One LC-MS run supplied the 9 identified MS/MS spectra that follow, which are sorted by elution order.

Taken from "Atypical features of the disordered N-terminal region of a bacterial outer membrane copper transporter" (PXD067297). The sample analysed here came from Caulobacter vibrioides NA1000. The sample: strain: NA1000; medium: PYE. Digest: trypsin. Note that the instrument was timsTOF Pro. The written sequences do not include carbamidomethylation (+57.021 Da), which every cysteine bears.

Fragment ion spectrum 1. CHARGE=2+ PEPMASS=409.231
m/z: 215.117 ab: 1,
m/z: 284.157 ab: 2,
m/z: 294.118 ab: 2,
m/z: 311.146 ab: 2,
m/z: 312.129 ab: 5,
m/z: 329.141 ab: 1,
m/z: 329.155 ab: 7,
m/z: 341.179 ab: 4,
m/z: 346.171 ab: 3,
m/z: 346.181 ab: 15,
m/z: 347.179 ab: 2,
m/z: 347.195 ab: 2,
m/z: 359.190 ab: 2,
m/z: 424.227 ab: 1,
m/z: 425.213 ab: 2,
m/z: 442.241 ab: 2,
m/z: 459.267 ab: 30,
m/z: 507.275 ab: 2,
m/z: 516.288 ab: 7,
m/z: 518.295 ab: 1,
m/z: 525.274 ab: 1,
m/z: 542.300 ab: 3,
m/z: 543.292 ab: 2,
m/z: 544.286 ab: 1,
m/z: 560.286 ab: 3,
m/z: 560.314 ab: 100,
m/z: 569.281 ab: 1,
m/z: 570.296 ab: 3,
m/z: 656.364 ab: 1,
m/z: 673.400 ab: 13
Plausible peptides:
* GSITINGR, 99%
PTMs: none; Elemental formula: C33H60N12O12; Bond coverage: 4 of 7; Stretches of unproven order: G1-S2, N6-R8
Annotated peaks: 215.117 [y2-NH3] | 329.155 [y3-NH3] | 341.179 [b4-H2O] | 346.181 [y3] | 359.190 [b4] | 442.241 [y4-NH3] | 459.267 [y4] | 542.300 [y5-H2O] | 543.292 [y5-NH3] | 560.314 [y5] | 656.364 [y6-NH3] | 673.400 [y6]

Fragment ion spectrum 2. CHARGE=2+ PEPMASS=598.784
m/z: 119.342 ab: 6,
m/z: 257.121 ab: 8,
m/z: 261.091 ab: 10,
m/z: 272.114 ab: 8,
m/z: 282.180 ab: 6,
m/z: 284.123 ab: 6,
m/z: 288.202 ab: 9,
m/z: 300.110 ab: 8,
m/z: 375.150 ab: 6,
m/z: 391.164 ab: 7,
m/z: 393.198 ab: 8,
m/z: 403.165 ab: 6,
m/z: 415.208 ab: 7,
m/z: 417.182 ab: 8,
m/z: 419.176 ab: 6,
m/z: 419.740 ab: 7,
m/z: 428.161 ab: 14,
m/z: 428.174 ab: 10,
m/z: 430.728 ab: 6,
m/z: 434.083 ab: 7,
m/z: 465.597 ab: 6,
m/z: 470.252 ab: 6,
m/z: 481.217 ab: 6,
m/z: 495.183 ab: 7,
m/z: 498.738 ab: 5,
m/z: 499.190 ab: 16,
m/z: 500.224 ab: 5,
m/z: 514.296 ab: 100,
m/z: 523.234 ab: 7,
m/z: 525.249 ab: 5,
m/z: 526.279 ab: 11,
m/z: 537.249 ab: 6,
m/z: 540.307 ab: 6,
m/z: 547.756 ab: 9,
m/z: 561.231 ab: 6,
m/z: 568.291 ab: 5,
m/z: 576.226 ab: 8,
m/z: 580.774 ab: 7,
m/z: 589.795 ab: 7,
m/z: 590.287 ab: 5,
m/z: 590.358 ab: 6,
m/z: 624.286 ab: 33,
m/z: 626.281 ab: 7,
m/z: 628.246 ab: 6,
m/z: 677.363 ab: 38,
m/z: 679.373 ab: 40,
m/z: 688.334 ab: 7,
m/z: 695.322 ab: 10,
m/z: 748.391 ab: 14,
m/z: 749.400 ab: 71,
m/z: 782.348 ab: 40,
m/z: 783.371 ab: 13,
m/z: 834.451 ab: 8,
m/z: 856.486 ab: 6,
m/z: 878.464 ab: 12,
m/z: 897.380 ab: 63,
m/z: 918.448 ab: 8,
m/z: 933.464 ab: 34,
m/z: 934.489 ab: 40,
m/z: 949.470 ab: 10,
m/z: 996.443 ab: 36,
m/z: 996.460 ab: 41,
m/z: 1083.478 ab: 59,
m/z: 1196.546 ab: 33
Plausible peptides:
* ISVDSATMMNK, 99%
PTMs: none; Elemental formula: C48H85N13O18S2; Bond coverage: 7 of 10; Stretches of unproven order: M8-K11
Annotated peaks: 282.180 [b3-H2O] | 375.150 [internal DSAT] | 391.164 [internal SATM] | 498.738 [y9++] | 523.234 [y4] | 624.286 [y5] | 695.322 [y6] | 782.348 [y7] | 897.380 [y8] | 996.443 [y9] | 1083.478 [y10]

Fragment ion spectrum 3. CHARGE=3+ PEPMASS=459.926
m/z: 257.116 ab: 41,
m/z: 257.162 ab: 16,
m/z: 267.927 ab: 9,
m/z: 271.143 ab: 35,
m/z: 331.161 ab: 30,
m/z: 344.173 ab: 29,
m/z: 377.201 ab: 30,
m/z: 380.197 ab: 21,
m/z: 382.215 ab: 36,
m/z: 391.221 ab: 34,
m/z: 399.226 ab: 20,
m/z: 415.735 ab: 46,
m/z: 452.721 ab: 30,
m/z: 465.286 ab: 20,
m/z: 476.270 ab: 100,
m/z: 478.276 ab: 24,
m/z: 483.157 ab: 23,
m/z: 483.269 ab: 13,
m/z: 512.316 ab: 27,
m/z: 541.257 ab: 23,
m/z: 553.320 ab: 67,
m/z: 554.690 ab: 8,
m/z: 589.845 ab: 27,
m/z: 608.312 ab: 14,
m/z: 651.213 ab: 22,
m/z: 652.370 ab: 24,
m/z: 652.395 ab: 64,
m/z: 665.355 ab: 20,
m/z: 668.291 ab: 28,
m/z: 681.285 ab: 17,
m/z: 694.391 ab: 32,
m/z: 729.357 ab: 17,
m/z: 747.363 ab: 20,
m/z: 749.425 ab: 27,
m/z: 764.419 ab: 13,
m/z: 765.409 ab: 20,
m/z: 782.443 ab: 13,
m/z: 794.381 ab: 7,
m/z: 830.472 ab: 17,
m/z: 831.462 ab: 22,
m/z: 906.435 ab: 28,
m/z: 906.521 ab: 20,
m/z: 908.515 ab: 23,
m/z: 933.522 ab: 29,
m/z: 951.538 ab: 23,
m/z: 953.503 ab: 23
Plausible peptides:
* AAGAGVGLEVIQHR, 90%
PTMs: none; Elemental formula: C59H100N20O18; Bond coverage: 6 of 13; Stretches of unproven order: A1-G3, G5-V6, G7-L8, I11-R14
Annotated peaks: 271.143 [b4] | 382.215 [y6-H2O++] | 391.221 [y6++] | 399.226 [internal VGLE] | 476.270 [y8++] | 478.276 [internal VIQH] | 553.320 [y4] | 589.845 [y11++] | 652.395 [y5] | 764.419 [y6-NH3] | 933.522 [y8-H2O] | 951.538 [y8]

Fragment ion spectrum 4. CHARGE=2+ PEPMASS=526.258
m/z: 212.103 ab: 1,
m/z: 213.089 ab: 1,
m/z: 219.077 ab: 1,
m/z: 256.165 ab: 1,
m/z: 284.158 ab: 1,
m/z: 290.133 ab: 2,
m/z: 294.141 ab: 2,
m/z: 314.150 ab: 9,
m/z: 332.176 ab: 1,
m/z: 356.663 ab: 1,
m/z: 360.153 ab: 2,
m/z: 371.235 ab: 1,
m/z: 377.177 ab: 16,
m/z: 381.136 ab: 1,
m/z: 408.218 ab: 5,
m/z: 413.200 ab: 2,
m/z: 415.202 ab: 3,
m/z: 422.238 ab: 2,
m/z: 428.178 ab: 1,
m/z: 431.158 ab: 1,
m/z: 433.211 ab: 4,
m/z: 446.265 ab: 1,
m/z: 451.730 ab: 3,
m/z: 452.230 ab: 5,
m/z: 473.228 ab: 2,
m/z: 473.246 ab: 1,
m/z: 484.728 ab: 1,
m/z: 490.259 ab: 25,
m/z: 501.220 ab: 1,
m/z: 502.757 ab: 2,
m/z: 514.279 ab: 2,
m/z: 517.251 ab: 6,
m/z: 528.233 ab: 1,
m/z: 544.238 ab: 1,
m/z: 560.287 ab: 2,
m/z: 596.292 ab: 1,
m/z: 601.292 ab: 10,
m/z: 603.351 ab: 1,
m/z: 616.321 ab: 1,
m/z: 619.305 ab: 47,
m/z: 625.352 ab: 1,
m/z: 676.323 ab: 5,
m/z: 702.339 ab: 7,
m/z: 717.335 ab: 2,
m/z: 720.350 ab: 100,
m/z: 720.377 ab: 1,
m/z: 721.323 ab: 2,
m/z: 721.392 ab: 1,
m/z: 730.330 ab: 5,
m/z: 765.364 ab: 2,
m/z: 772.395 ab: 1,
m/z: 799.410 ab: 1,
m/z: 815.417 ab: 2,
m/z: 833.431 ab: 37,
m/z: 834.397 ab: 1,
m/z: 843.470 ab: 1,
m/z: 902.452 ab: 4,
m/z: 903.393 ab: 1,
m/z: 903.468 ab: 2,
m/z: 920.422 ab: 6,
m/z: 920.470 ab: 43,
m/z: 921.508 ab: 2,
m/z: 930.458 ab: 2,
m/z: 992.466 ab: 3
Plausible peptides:
* MSLTELSDR, 99%
PTMs: none; Elemental formula: C42H74N12O17S; Bond coverage: 6 of 8; Stretches of unproven order: S7-R9
Annotated peaks: 219.077 [b2] | 314.150 [b3-H2O] | 360.153 [y3-NH3] | 377.177 [y3] | 408.218 [y7-H2O++] | 415.202 [b4-H2O] | 433.211 [b4] | 451.730 [y8-H2O++] | 452.230 [y8-NH3++] | 473.228 [y4-NH3] | 490.259 [y4] | 517.251 [precursor-H2O++] | 544.238 [b5-H2O] | 601.292 [y5-H2O] | 619.305 [y5] | 702.339 [y6-H2O] | 720.350 [y6] | 815.417 [y7-H2O] | 833.431 [y7] | 902.452 [y8-H2O] | 920.470 [y8]

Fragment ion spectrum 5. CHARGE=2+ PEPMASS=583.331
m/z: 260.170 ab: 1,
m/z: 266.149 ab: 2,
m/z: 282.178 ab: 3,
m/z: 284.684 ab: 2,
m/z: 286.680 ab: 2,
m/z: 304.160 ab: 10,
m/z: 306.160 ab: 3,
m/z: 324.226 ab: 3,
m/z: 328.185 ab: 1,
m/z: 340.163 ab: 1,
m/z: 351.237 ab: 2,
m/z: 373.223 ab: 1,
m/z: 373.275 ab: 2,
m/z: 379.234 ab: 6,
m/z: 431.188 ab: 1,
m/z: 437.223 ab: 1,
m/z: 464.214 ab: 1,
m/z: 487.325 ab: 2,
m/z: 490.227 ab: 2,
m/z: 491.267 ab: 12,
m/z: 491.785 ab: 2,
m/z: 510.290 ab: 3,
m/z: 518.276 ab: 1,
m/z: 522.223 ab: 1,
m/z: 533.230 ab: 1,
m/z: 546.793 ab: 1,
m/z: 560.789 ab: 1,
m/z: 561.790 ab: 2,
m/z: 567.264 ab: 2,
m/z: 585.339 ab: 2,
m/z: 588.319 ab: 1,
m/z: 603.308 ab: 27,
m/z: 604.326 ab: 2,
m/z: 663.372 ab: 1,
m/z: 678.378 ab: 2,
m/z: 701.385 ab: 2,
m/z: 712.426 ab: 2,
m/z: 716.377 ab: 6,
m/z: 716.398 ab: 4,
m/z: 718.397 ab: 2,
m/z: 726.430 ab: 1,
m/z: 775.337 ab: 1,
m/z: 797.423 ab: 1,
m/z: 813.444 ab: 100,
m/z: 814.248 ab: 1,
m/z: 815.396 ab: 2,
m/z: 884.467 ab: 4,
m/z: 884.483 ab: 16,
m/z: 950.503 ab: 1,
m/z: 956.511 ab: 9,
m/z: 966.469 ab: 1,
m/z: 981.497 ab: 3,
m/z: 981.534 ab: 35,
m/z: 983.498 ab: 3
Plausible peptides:
* LAPAPIIADER, 99%
PTMs: none; Elemental formula: C52H88N14O16; Bond coverage: 7 of 10; Stretches of unproven order: L1-A2, A8-D9, E10-R11
Annotated peaks: 266.149 [internal PAP] | 282.178 [b3] | 304.160 [y2] | 324.226 [internal PII] | 379.234 [internal PAPI] | 490.227 [y4] | 491.267 [y9++] | 510.290 [internal PIIAD] | 518.276 [y10-NH3++] | 603.308 [y5] | 716.398 [y6] | 813.444 [y7] | 884.483 [y8] | 981.534 [y9]

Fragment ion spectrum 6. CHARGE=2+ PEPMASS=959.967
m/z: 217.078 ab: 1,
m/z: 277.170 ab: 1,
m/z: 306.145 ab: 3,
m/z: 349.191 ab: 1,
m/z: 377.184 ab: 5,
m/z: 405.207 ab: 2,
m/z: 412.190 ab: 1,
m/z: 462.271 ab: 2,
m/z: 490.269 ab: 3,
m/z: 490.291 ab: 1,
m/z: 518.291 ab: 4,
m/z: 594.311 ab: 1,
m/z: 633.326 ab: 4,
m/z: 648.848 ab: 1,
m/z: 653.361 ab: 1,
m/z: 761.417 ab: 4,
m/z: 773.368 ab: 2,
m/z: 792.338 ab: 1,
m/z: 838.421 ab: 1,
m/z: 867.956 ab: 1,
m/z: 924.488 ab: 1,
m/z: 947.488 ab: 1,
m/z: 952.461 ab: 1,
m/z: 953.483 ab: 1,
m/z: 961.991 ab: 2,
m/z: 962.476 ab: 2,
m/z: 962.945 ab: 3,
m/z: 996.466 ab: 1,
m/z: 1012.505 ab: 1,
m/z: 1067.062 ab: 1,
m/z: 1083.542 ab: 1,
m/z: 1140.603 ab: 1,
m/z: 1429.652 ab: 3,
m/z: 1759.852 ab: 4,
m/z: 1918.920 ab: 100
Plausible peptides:
* SAFALMDTASYKDIETR, 99%
PTMs: none; Elemental formula: C83H131N21O29S; Bond coverage: 8 of 16; Stretches of unproven order: S1-F3, M6-S10, E15-R17
Annotated peaks: 306.145 [b3] | 349.191 [a4] | 377.184 [b4] | 405.207 [y3] | 462.271 [a5] | 490.269 [b5] | 518.291 [y4] | 633.326 [y5] | 761.417 [y6] | 924.488 [y7] | 1429.652 [y12] | 1918.920 [precursor]

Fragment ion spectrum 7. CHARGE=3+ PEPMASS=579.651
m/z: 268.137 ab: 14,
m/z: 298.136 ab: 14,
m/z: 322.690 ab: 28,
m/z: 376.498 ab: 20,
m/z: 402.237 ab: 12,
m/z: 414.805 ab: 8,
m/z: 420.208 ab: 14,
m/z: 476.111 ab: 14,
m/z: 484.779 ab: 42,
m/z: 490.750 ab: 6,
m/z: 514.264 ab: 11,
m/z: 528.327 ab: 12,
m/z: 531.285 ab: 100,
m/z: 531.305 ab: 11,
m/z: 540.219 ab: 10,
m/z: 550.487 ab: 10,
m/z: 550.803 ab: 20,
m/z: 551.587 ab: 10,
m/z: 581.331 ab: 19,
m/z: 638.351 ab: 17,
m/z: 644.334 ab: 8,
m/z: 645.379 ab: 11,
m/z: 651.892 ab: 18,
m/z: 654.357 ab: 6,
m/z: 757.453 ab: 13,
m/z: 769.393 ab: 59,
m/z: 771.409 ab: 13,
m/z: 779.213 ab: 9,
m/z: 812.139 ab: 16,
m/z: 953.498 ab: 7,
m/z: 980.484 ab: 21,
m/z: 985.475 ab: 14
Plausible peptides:
* IPEAVQMPNLIEVQR, 90%
PTMs: none; Elemental formula: C76H129N21O23S; Bond coverage: 5 of 14; Stretches of unproven order: I1-Q6, P8-N9, E12-R15
Annotated peaks: 322.690 [y5++] | 484.779 [y8++] | 514.264 [y4-NH3] | 531.285 [y4] | 638.351 [b6] | 757.453 [y6] | 769.393 [b7] | 980.484 [b9]

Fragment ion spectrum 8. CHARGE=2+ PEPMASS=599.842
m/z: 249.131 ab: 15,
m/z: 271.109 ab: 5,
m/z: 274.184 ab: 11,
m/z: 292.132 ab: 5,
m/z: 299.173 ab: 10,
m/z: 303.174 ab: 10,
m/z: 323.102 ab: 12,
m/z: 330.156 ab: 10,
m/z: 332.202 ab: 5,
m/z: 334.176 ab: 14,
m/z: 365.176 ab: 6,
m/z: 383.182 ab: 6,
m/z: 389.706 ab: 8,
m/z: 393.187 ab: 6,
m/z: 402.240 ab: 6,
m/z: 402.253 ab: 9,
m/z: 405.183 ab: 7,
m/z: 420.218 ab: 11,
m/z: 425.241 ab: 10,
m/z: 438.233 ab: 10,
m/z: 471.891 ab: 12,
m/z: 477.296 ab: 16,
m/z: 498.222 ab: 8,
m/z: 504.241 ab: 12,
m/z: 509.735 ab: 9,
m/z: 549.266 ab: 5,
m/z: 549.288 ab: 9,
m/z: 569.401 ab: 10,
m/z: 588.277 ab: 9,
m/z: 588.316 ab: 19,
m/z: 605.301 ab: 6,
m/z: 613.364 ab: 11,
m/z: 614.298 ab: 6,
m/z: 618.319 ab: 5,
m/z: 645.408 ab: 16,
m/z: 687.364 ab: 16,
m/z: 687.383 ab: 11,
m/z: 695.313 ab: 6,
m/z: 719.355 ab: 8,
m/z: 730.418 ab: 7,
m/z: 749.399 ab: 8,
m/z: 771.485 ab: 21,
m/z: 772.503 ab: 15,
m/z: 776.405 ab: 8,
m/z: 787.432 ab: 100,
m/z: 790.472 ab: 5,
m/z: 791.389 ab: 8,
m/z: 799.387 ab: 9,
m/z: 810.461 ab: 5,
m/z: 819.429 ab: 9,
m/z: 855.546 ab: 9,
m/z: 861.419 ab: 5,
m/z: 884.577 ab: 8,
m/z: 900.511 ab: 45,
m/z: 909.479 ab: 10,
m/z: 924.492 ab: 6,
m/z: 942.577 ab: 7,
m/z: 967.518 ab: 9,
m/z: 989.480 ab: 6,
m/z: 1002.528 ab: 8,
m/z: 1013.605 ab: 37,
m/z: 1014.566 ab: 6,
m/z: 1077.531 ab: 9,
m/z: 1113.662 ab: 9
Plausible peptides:
* GQLIGLLDDVR, 99%
PTMs: none; Elemental formula: C52H91N15O17; Bond coverage: 7 of 10; Stretches of unproven order: G1-Q2, V10-R11
Annotated peaks: 274.184 [y2] | 299.173 [b3] | 504.241 [y4] | 730.418 [y6] | 787.432 [y7] | 810.461 [b8] | 900.511 [y8] | 1013.605 [y9]

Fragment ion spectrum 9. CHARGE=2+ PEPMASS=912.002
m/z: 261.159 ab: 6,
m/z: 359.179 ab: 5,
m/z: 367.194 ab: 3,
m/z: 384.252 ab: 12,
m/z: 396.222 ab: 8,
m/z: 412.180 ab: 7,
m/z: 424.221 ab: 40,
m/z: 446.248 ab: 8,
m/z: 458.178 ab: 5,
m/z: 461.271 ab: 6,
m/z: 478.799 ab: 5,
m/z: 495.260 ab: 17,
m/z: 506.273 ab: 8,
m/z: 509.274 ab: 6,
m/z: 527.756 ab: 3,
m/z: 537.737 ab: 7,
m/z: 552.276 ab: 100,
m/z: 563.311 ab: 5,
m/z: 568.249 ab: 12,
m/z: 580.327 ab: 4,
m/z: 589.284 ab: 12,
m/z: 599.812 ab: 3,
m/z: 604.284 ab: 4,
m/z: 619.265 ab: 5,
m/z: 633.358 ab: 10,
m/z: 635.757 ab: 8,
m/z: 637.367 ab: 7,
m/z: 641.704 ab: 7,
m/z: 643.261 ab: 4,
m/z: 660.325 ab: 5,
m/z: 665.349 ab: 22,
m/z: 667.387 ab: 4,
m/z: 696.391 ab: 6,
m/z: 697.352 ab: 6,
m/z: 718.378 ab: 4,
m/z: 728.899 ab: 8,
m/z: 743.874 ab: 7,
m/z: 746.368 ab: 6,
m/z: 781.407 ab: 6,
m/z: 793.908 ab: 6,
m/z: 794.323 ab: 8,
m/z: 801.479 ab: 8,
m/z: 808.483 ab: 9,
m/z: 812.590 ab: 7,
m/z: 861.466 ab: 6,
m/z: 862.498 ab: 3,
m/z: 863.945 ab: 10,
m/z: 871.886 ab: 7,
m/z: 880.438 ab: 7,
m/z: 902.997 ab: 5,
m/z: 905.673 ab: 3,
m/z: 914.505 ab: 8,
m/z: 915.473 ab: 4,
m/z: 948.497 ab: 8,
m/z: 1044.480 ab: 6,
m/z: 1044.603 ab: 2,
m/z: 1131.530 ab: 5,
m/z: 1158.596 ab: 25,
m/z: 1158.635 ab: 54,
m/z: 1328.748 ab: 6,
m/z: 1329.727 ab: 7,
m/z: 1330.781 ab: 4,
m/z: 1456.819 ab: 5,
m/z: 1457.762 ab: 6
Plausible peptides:
* [Gln->pyro-Glu]-QAALGAGLPLSVEATTVNK, 99%
PTMs: cyclisation to pyroglutamate on the N-terminus; Elemental formula: C80H135N21O27; Bond coverage: 10 of 18; Stretches of unproven order: Q1-L4, P9-L10, V12-E13, A14-T15, T16-V17, N18-K19
Annotated peaks: 261.159 [y2] | 367.194 [b4] | 396.222 [a5] | 424.221 [b5] | 461.271 [y4] | 495.260 [b6] | 552.276 [b7] | 633.358 [y6] | 637.367 [a8] | 665.349 [b8] | 728.899 [y15++] | 861.466 [y8] | 902.997 [precursor-H2O++] | 948.497 [y9] | 1158.635 [y11] | 1328.748 [y13] | 1456.819 [y15]